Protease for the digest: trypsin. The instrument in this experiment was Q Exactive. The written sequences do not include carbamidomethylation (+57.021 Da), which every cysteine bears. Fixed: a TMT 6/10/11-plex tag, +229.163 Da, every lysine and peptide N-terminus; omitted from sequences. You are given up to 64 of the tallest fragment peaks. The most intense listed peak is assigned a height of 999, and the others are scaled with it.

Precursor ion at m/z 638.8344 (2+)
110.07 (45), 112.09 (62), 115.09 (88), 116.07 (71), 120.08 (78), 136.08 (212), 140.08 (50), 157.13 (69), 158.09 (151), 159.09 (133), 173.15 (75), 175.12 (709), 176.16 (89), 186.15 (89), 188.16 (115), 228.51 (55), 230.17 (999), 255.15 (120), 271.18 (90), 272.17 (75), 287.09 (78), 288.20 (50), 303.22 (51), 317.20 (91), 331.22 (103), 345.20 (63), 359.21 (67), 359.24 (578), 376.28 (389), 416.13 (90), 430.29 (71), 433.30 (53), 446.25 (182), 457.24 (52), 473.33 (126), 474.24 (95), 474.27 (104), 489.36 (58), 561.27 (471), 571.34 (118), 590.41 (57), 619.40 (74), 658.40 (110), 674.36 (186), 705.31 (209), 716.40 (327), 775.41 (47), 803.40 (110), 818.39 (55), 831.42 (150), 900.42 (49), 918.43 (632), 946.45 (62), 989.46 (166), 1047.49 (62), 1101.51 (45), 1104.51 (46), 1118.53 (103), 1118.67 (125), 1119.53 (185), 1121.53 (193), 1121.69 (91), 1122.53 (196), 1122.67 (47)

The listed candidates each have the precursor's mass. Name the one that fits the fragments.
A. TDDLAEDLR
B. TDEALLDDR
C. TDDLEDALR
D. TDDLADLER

Final answer: C, TDDLEDALR. Looking at matched b and y ions, we get 10 for A, 5 for B, 14 for C and 8 for D.

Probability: 99%
Peak identities:
112.09 imm(R-17)
158.09 y1-17
175.12 y1
230.17 whole tag
271.18 y2-17
288.20 y2
303.22 a1
331.22 b1
359.24 y3
446.25 b2
457.24 y4-17
474.27 y4
561.27 b3
674.36 b4
716.40 y6
775.41 a5
803.40 b5
831.42 y7
900.42 b6-18
918.43 b6
946.45 y8
989.46 b7